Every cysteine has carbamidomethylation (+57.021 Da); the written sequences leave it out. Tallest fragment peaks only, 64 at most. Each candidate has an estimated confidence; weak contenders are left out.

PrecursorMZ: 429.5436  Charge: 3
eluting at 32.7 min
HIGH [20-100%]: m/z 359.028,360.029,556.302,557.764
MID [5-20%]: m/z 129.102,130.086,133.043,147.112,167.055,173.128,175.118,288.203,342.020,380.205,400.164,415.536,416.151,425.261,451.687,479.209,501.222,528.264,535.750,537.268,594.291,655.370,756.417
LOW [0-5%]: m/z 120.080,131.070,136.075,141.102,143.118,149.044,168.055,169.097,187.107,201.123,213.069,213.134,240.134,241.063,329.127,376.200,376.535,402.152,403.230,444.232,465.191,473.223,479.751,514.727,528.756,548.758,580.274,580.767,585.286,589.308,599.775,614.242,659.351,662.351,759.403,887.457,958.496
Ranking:
- CPAAMTVMHLR, 99%
PTMs: only the fixed ones
Chemical formula: C53H91N17O14S3
Precursor error: -0.3 ppm
Bonds covered: 9 of 10
Protein: Polycomb complex protein BMI-1 (BMI1, P35226)
Residues: 166-176
Organism: Homo sapiens
Measured neutral mass: 1285.609 Da
Residues the ladder does not order: P2-A3
Peak assignments: 175.118 (y1+), 288.203 (y2+), 425.261 (y3+), 213.134 (y3++), 556.302 (y4+), 655.370 (y5+), 756.417 (y6+), 887.457 (y7+), 444.232 (y7++), 958.496 (y8+), 479.751 (y8++), 376.200 (y10+++), 329.127 (b3+), 400.164 (b4+), 614.242 (b6-H2O+), 133.043 (a1+), 240.134 (PAA internal), 376.535 (y10+++ isotope)

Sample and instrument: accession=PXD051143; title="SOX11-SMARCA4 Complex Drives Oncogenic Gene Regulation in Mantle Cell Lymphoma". The sample material stems from Homo sapiens. Recorded for this sample: strain: JVM2; material: nuclear protein extract; genotype: BioID2 only (control); treatment: doxycycline 0.1 ug/mL and biotin 50 uM; time: 24 h; extract: streptavidin pull-down of biotinylated proteins. Digestion was done with trypsin. Setup: Orbitrap Fusion Lumos, HCD.